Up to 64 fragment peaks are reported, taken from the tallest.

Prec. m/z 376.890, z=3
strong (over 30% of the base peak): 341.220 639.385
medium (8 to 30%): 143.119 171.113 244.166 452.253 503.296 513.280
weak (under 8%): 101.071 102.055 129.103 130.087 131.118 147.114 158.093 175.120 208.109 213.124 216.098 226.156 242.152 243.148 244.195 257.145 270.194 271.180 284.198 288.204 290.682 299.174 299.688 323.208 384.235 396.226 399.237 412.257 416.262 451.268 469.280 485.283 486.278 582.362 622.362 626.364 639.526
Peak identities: 175.120 = y1 | 288.204 = y2 | 416.262 = y3 | 503.296 = y4 | 270.194 = b2 | 384.235 = b3 | 513.280 = b4 | 257.145 = b4++ | 626.364 = b5 | 158.093 = y1-NH3 | 271.180 = y2-NH3 | 399.237 = y3-NH3 | 485.283 = y4-H2O | 243.148 = y4-H2O++ | 299.688 = y5-H2O++ | 101.071 = immonium Q | 102.055 = immonium E
Candidates:
- IRNELSQLR (prob. 99%)
Modifications: none; Elemental formula: C47H85N17O15; Calculated monoisotopic mass: 1127.6411 Da; Matched intensity: 18%; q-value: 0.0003; Source protein: Assembly factor CBP4 (CBP4, P37267); Location: 116-124; Neutral mass: 1127.648 Da; Residues the ladder does not order: I1-R2
Probably co-isolated: IGIQPPK (2+, m/z 376.74): 147.114 = y1 | 171.113 = b2 | 244.166 = y2 | 284.198 = b3 | 341.220 = y3 | 412.257 = b4 | 469.280 = y4 | 582.362 = y5 | 639.385 = y6

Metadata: Source organism: Saccharomyces cerevisiae. Sample details: material: mitochondria; genotype: fmp40 deletion; method: Orbitrap Exploris 480, DDA positive mode. Enzymatic digestion was performed using trypsin. Fragmentation was carried out by HCD.